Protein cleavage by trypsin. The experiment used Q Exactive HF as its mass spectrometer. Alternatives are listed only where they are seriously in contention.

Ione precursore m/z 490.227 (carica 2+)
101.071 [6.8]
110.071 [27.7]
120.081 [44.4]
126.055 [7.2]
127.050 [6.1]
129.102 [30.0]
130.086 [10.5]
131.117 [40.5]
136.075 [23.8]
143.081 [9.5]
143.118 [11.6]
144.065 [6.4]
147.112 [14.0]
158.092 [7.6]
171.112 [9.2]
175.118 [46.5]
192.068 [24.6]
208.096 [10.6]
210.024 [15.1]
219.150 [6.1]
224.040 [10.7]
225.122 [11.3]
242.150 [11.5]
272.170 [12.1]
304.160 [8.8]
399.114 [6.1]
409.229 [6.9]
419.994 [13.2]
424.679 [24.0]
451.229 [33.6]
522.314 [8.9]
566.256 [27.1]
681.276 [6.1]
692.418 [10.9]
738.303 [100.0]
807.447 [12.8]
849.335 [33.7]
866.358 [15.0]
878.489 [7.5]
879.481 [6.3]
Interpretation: LQGDDFER
Confidence: almost certain
Modifications: none | Calculated mass: 978.4407 Da | Intensity explained: 52% | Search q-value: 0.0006 | Precursor neutral mass: 978.439 Da | Order not fixed by the main ion series: none
Peak assignments: 101.071 is Q immonium, 120.081 is F immonium, 158.092 is y1-NH3, 175.118 is y1, 225.122 is b2-NH3, 242.150 is b2, 304.160 is y2, 424.679 is y7-H2O 2+, 451.229 is y3, 566.256 is y4, 681.276 is y5, 738.303 is y6, 849.335 is y7-NH3, 866.358 is y7